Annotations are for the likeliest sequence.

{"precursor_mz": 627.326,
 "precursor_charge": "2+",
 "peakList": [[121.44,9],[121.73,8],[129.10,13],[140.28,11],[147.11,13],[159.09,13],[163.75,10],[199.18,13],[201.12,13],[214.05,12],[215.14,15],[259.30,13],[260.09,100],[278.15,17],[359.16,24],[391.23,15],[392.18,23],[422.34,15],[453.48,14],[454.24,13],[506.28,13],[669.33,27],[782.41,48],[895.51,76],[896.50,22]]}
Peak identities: 147.11: y1, 278.15: y2, 391.23: y3, 669.33: y5, 782.41: y6, 895.51: y7, 260.09: b3, 359.16: b4, 129.10: y1-H2O, 392.18: internal IYD
Plausible peptides:
* SGDVLIYDIMK [99%]
PTMs: none
Molecular formula: C56H92N12O18S
Matched intensity: 65%
Bonds covered: 7 of 10
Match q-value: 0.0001
Taxon: Trichoplusia ni
Precursor neutral mass: 1252.637 Da

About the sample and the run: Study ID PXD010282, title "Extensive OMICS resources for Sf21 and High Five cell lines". Species listed for the study: Spodoptera frugiperda and Trichoplusia ni. Conditions of this sample: strain: High Five; material: cells; extract: tryptic peptides, high pH reversed-phase prefractionated; method: MaxQuant Andromeda peak list, HCD FTMS. Digest: trypsin. Where isotope peaks gave a fragment's charge, it was converted to its singly charged m/z.